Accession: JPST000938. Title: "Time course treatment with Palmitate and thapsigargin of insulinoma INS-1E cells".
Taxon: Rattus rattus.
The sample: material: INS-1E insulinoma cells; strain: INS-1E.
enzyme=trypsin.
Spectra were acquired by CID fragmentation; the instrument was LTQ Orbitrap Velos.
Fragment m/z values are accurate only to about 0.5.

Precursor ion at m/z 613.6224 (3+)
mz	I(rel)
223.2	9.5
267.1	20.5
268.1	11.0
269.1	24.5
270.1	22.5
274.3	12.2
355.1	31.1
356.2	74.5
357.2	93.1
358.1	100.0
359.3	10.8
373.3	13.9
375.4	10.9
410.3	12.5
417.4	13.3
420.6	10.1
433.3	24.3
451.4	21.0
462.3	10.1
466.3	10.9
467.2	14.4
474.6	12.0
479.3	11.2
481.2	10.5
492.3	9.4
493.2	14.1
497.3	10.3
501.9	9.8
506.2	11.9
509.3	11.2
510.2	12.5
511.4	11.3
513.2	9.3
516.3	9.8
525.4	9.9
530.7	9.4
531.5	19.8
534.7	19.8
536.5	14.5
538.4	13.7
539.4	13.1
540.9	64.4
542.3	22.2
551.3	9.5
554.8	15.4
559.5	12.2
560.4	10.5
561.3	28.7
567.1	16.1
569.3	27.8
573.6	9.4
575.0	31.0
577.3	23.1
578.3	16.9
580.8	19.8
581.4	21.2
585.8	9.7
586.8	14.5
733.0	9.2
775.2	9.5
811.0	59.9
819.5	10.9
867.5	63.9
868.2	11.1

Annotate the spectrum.
y_3 +RLS (375.4), y_9 2+ (575.0), b_1 +[iTRAQ8plex]-Q (433.3), b_2 +Q (561.3), b_4 +EE (819.5), b_9 2+ (733.0), b_10 2+ +R (811.0), b_11 2+ +L (867.5)

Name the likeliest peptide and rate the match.
[iTRAQ8plex]-QQEEEEEEERLS - confident

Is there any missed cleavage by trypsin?
After R10; 1 in total.

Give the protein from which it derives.
Chromogranin-A (Chga, P10354, Rattus norvegicus), residues 342 to 353.

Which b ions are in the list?
b1, b2, b4, b9, b10 and b11.

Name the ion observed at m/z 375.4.
The annotation at m/z 375.4 is y_3, which stands for the last 3 residues (RLS), charge 1+.